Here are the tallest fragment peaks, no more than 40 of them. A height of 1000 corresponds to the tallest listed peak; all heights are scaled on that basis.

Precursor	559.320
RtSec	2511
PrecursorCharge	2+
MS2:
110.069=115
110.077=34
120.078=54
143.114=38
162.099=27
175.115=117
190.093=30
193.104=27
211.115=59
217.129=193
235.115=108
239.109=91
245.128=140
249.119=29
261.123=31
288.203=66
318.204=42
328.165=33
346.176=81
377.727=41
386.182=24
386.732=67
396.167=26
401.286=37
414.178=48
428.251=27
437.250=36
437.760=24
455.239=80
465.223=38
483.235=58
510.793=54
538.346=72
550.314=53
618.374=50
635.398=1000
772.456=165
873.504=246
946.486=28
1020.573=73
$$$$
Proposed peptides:
#1 PFTHPHLLR - 90%
Modified residues: none | Calculated monoisotopic mass: 1116.6192 Da | Source protein: Xaa-Pro aminopeptidase 3 (XPNPEP3, Q9NQH7) | Location: 51-59 | Organism: Homo sapiens
Explained peaks: 245.128 -> b2; 288.203 -> y2; 318.204 -> y5(2+); 328.165 -> b3-H2O; 346.176 -> b3; 386.182 -> FTH internal; 386.732 -> y6(2+); 401.286 -> y3; 428.251 -> y7-H2O(2+); 455.239 -> a4; 465.223 -> b4-H2O; 483.235 -> b4; 510.793 -> y8(2+); 538.346 -> y4; 550.314 -> precursor-H2O(2+); 618.374 -> y5-NH3; 635.398 -> y5; 772.456 -> y6; 873.504 -> y7; 1020.573 -> y8

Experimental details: Species of origin: Homo sapiens. Ions fragmented via HCD.